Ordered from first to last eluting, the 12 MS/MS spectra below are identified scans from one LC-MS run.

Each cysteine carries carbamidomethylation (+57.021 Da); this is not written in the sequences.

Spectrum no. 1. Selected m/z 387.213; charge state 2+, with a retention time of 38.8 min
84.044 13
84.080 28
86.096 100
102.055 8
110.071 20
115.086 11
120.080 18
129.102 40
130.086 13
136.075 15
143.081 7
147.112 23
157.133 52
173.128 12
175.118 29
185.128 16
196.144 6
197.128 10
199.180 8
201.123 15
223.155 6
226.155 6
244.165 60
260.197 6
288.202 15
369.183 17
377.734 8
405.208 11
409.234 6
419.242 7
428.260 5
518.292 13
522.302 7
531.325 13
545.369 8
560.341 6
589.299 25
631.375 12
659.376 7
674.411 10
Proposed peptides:
  AIVMDPK (strong)
Measured neutral mass: 772.411 Da
Peak annotations: 84.080 immonium K-NH3 | 86.096 immonium L/I | 129.102 y1-H2O | 130.086 y1-NH3 | 147.112 y1 | 157.133 a2 | 185.128 b2 | 226.155 y2-H2O | 244.165 y2 | 589.299 y5

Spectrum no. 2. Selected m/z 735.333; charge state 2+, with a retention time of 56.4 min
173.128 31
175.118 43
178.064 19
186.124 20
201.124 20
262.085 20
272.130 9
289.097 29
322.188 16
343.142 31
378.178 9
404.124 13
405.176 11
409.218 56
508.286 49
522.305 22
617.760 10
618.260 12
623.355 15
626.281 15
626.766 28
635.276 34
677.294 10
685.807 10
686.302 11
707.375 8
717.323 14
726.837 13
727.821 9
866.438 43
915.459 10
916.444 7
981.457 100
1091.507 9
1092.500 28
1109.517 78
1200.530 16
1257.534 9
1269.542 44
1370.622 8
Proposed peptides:
  VTCQDENTLSFR (very strong)
Measured neutral mass: 1468.651 Da
Peak annotations: 173.128 a2 | 175.118 y1 | 201.124 b2 | 262.085 TC internal | 289.097 CQ internal | 322.188 y2 | 343.142 b3-H2O | 404.124 CQD internal | 409.218 y3 | 522.305 y4 | 623.355 y5 | 626.281 y10-H2O(2+) | 626.766 y10-NH3(2+) | 635.276 y10(2+) | 677.294 y11-NH3(2+) | 685.807 y11(2+) | 726.837 parent-NH3(2+) | 866.438 y7 | 981.457 y8 | 1091.507 y9-H2O | 1092.500 y9-NH3 | 1109.517 y9 | 1269.542 y10 | 1370.622 y11

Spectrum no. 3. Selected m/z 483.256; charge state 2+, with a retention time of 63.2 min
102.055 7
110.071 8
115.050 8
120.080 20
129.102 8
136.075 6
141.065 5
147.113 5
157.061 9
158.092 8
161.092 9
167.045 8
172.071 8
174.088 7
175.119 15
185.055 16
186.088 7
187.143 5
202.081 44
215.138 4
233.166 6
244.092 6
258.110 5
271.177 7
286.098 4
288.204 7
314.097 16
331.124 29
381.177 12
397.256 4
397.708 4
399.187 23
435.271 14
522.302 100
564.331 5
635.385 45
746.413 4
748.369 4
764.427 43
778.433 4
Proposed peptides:
  SNEISFIR (very strong)
Measured neutral mass: 964.497 Da
Peak annotations: 102.055 immonium E | 120.080 immonium F | 158.092 y1-NH3 | 174.088 a2 | 175.119 y1 | 185.055 b2-NH3 | 202.081 b2 | 244.092 NE internal | 271.177 y2-NH3 | 288.204 y2 | 314.097 b3-NH3 | 331.124 b3 | 435.271 y3 | 522.302 y4 | 635.385 y5 | 746.413 y6-H2O | 764.427 y6

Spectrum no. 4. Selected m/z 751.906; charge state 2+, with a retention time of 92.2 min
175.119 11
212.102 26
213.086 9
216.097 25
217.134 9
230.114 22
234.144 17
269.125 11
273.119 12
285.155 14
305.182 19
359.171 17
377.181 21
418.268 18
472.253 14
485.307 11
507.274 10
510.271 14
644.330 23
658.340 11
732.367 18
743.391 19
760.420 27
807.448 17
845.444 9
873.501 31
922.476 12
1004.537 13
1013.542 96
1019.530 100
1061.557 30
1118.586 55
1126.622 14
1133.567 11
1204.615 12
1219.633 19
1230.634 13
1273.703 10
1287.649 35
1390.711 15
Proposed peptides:
  QTFLPALSCPLQK (very strong)
Measured neutral mass: 1501.797 Da
Peak annotations: 212.102 b2-H2O | 213.086 b2-NH3 | 230.114 b2 | 359.171 b3-H2O | 377.181 b3 | 472.253 b4-H2O | 485.307 y4 | 507.274 y9(2+) | 732.367 y6 | 743.391 parent-NH3(2+) | 845.444 y7 | 1013.542 y9 | 1126.622 y10 | 1273.703 y11

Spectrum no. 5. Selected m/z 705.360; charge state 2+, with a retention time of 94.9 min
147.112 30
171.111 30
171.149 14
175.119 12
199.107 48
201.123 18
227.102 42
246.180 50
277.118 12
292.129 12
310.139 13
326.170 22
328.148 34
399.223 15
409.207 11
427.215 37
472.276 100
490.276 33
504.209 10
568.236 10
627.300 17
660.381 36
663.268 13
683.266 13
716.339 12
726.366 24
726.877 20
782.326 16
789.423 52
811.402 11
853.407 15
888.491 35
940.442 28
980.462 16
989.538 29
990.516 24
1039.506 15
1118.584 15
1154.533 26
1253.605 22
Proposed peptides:
  SGFETVEGLPAFR (strong)
Measured neutral mass: 1408.705 Da
Peak annotations: 175.119 y1 | 292.129 b3 | 399.223 VEGL internal | 490.276 y4 | 504.209 b5-H2O | 660.381 y6 | 789.423 y7 | 888.491 y8 | 989.538 y9 | 1118.584 y10

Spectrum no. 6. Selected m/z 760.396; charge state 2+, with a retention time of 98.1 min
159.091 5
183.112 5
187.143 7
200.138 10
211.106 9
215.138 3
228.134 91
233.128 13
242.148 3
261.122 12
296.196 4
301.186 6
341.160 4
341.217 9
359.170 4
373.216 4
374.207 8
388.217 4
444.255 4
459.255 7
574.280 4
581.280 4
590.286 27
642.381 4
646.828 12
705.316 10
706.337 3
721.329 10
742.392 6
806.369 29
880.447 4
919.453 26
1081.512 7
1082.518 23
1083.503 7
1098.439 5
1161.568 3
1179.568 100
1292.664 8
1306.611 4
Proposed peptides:
  INLPYLTMDASGPK (very strong)
Measured neutral mass: 1518.777 Da
Peak annotations: 187.143 LT-CO internal | 200.138 a2 | 211.106 b2-NH3 | 215.138 LT internal | 228.134 b2 | 233.128 PY-CO internal | 261.122 PY internal | 301.186 y3 | 341.217 b3 | 374.207 LPY internal | 388.217 y4 | 459.255 y5 | 574.280 y6 | 581.280 y11-H2O(2+) | 590.286 y11(2+) | 646.828 y12(2+) | 705.316 y7 | 806.369 y8 | 919.453 y9 | 1082.518 y10 | 1179.568 y11

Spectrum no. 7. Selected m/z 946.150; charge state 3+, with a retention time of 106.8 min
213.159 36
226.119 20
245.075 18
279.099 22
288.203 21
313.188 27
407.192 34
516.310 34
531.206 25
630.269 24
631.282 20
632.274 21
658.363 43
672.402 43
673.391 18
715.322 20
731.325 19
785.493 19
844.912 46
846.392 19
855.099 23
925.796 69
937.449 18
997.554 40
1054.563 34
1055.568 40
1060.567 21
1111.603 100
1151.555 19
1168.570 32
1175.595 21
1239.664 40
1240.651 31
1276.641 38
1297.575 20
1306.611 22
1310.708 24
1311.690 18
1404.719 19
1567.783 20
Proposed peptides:
  ALQAGQLESQAALDEAQGGPDLGVVELR at M+1 (strong)
Measured neutral mass: 2835.428 Da (M+1 peak)
Peak annotations: 288.203 y2 | 313.188 b3 | 516.310 y4 | 672.402 y6 | 785.493 y7 | 997.554 y9 | 1111.603 y11 | 1151.555 b12-NH3 | 1239.664 y12 | 1310.708 y13

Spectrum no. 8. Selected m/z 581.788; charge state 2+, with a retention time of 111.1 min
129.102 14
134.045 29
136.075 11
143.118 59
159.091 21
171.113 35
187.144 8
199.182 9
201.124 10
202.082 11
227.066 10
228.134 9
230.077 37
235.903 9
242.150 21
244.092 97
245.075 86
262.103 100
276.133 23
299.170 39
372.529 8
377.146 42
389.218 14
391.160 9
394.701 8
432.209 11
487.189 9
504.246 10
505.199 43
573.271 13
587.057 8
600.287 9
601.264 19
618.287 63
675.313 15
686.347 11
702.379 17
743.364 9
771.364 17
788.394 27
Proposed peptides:
  NDFQLIGIQD (very strong)
Measured neutral mass: 1161.561 Da
Peak annotations: 134.045 y1 | 143.118 IG-CO internal | 171.113 IG internal | 202.082 a2 | 230.077 b2 | 242.150 QL internal | 244.092 y2-H2O | 245.075 y2-NH3 | 262.103 y2 | 276.133 FQ internal | 299.170 GIQ internal | 377.146 b3 | 389.218 FQL internal | 391.160 DFQ internal | 432.209 y4 | 487.189 b4-H2O | 504.246 DFQL internal | 505.199 b4 | 573.271 parent-NH3(2+) | 601.264 b5-NH3 | 618.287 b5 | 771.364 b7-NH3 | 788.394 b7

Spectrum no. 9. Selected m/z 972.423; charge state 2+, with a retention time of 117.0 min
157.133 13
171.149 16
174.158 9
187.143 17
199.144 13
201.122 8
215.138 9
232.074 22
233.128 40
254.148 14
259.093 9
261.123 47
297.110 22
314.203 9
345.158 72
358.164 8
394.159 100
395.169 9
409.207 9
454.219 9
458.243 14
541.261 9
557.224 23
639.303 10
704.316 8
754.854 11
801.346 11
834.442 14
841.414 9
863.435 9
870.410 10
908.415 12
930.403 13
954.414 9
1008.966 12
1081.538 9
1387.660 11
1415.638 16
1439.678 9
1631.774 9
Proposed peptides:
  ACLLPETVNMEEYPYD (strong)
Measured neutral mass: 1942.831 Da
Peak annotations: 232.074 b2 | 297.110 y2 | 345.158 b3 | 394.159 y3 | 458.243 b4 | 541.261 PETVN internal | 557.224 y4

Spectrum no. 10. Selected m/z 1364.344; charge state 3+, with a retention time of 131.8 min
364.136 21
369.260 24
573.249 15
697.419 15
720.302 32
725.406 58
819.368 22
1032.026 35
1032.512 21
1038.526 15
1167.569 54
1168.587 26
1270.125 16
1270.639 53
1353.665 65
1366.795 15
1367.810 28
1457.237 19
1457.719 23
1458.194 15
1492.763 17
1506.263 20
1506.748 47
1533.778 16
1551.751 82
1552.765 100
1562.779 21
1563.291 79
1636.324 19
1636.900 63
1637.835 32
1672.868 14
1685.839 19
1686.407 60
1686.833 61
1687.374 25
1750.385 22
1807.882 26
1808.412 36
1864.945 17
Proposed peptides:
  RVLPCVPSEEWPTPPTLQEAGLSHTEVLFVQDLTDE at M+1 (strong)
Measured neutral mass: 4090.010 Da (M+1 peak)
Peak annotations: 364.136 y3 | 369.260 b3 | 720.302 y6 | 725.406 b6 | 819.368 y7 | 1038.526 b9 | 1167.569 b10 | 1270.125 y23(2+) | 1353.665 b11 | 1506.263 b27(2+) | 1533.778 b13-H2O | 1551.751 b13 | 1552.765 b13 M+1 | 1562.779 b28(2+) | 1563.291 b28(2+) M+1 | 1636.324 b29(2+) | 1685.839 b30(2+)

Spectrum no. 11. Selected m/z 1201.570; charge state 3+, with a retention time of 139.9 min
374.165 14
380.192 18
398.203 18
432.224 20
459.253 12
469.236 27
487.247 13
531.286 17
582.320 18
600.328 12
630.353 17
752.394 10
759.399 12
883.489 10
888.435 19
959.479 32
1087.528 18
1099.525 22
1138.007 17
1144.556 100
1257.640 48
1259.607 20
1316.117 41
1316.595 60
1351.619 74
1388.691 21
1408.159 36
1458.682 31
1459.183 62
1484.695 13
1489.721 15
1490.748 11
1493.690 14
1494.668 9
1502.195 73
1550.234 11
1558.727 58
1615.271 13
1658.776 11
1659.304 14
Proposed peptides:
  ASGASILSTLANLEGEETFEATMLGQAEEVVQER and a sodium ion in place of a proton (+21.982 Da), position not fixed by the fragments (strong)
Measured neutral mass: 3601.688 Da
Peak annotations: 374.165 b5 | 432.224 y3 | 459.253 a6 | 469.236 b6-H2O | 487.247 b6 | 531.286 y4 | 582.320 b7-H2O | 600.328 b7 | 630.353 y5 | 759.399 y6 | 883.489 b10-H2O | 888.435 y7 | 959.479 y8 | 1087.528 y9 | 1144.556 y10 | 1257.640 y11 | 1316.117 y23(2+) | 1351.619 y24(2+) | 1388.691 y12 | 1408.159 y25(2+) | 1458.682 y26(2+) | 1459.183 y26(2+) M+1 | 1489.721 y13 | 1493.690 y27-NH3(2+) | 1502.195 y27(2+) | 1550.234 y28-NH3(2+) | 1558.727 y28(2+) | 1615.271 y29(2+) | 1658.776 y30(2+)

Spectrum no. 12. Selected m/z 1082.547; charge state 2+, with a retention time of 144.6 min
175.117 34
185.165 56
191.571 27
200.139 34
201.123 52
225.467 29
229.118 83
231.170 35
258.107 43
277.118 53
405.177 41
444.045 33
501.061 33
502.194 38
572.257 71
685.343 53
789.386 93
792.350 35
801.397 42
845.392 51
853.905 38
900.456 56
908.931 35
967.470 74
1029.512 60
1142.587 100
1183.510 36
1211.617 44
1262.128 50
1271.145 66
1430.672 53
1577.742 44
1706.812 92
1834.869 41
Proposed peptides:
  DLIDDLKSELSSNFEQVIV (very strong)
Measured neutral mass: 2163.079 Da
Peak annotations: 201.123 a2 | 229.118 b2 | 231.170 y2 | 258.107 EQ internal | 277.118 FE internal | 405.177 FEQ internal | 572.257 b5 | 685.343 b6 | 789.386 b14(2+) | 845.392 b15-NH3(2+) | 853.905 b15(2+) | 900.456 b8 | 908.931 b16-H2O(2+) | 967.470 b17(2+) | 1029.512 b9 | 1142.587 b10 | 1211.617 b11-H2O | 1706.812 b15 | 1834.869 b16

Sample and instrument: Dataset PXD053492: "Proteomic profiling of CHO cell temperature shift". Origin (species): Cricetulus griseus. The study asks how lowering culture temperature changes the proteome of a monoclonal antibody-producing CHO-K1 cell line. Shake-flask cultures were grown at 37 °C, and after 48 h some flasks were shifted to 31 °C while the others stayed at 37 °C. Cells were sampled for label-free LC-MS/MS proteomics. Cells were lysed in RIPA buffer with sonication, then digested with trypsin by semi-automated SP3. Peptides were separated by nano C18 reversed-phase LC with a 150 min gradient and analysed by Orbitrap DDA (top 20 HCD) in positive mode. The sample: strain: CHO-K1 (monoclonal antibody producing); material: cells; medium: SFM-II; treatment: temperature shift to 31 °C. The enzyme used for digestion was trypsin. For these measurements the instrument was Orbitrap Eclipse and fragmentation was done by HCD.